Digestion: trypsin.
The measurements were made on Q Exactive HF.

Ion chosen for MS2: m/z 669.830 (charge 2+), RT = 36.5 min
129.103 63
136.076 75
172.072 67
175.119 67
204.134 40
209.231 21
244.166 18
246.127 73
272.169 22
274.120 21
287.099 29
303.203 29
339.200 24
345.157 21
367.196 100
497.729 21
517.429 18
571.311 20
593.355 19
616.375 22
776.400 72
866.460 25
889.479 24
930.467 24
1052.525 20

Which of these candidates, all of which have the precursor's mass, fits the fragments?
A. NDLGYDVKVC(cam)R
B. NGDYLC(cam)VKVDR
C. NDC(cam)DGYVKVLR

The peptide is NGDYLC(cam)VKVDR (B). b and y ions matched to peaks: 2 for A, 6 for B and 1 for C.

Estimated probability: 0.99
Assignments: imm(Y) 136.076, y6 776.400, b2 172.072, y1 175.119, b3 287.099, y7 889.479, y5 616.375